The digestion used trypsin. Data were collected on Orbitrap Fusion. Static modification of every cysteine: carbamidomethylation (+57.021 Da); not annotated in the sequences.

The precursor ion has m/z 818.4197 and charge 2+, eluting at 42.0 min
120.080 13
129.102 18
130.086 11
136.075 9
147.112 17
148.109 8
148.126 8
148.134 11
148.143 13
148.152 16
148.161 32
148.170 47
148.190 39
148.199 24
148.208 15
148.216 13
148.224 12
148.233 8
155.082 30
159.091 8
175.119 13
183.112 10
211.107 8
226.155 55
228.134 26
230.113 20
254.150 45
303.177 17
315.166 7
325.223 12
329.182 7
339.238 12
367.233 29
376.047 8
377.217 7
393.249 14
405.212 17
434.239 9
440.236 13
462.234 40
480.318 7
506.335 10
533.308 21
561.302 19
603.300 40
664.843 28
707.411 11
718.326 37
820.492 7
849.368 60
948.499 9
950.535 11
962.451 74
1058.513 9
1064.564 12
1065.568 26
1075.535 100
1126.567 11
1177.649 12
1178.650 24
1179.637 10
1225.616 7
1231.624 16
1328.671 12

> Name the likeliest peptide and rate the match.
[Gln->pyro-Glu]-QPVPGVLLMDYHQR, probability 99%

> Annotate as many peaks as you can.
136.075 immonium Y
175.119 y1
254.150 VPG internal
303.177 y2
367.233 PGVL internal
377.217 a4
405.212 b4
434.239 a5
440.236 y3
462.234 b5
480.318 PGVLL internal
533.308 a6
561.302 b6
603.300 y4
664.843 y11²⁺
718.326 y5
849.368 y6
962.451 y7
1058.513 y8-NH3
1075.535 y8
1231.624 y10
1328.671 y11

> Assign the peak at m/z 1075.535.
It is y8 at m/z 1075.535: the last 8 residues (LLMDYHQR), charge 1+.